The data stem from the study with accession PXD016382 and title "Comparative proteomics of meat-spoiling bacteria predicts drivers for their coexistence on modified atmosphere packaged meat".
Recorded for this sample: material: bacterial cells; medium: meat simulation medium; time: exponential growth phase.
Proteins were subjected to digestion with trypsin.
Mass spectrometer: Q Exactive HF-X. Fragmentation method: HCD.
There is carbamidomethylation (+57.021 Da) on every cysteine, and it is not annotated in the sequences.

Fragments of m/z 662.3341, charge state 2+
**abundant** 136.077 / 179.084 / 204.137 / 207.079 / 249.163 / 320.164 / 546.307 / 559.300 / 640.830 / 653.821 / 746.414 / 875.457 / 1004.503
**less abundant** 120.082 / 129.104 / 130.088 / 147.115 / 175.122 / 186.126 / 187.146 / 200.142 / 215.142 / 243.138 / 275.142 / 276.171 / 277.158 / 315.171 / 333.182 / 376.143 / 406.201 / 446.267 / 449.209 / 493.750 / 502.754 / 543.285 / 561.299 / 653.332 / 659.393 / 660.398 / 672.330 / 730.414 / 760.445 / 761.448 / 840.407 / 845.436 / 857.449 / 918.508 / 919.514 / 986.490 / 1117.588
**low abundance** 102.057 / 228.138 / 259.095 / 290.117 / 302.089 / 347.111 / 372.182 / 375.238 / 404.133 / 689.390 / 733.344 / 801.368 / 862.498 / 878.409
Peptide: [+43.0058]-YIEEGKDLEGK
Confidence: probable, 90%
Mods: carbamylation on the N-terminus; Formula: C57H90N14O22; Calculated monoisotopic mass: 1322.6354 Da; Intensity explained: 64%; Cleavages seen: 10 of 10; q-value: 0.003; Precursor neutral mass: 1322.654 Da; Order not shown by the fragments: none
Peak identities:
mz,ion
102.057,immonium E
129.104,y1-H2O+
130.088,y1-NH3+
136.077,immonium Y
147.115,y1+
179.084,a1+
186.126,y2-H2O+
204.137,y2+
207.079,b1+
215.142,internal IE-CO
243.138,internal IE
259.095,internal EE
315.171,y3-H2O+
320.164,b2+
333.182,y3+
372.182,internal IEE
446.267,y4+
449.209,b3+
493.750,y9-H2O++
502.754,y9++
543.285,y5-H2O+
559.300,y10++
561.299,y5+
653.332,parent-H2O++
653.821,parent-NH3++
689.390,y6+
746.414,y7+
857.449,y8-H2O+
875.457,y8+
878.409,b7+
986.490,y9-H2O+
1004.503,y9+
1117.588,y10+